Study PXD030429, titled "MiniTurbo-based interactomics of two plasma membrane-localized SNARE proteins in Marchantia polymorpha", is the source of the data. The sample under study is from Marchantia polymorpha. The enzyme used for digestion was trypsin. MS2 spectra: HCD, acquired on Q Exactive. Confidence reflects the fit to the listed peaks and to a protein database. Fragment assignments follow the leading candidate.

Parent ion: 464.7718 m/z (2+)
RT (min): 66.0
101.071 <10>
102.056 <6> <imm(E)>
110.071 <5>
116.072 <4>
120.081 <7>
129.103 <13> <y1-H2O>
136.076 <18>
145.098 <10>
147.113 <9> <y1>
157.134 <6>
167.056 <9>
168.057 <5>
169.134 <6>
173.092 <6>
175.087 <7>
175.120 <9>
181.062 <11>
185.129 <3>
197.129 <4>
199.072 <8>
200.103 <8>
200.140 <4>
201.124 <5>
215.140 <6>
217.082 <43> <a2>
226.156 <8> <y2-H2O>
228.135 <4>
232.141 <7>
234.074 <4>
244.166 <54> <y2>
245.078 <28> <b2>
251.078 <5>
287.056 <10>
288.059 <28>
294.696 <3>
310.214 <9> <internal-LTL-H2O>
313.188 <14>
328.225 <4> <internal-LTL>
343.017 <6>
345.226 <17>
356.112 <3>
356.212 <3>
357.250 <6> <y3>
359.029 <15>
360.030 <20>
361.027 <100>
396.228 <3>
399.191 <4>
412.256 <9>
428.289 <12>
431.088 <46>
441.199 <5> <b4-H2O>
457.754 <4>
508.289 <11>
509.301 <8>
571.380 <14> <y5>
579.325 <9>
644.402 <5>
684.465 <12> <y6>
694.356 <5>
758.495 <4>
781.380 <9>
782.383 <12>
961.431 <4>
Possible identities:
1. DELTLIPK, probability 0.98
Mods: none | Chemical formula: C42H73N9O14 | Precursor error: +1.5 ppm | Bond coverage: 5 of 7 | Species: Marchantia polymorpha | Measured neutral mass: 927.529 Da
Another precursor seems to contribute: IAQVPVSDAYLGR (3+), giving y1 175.120, b2 185.129, y2 232.141, b3 313.188, y3 345.226, b4 412.256, y4 508.289, y5 579.325, y6 694.356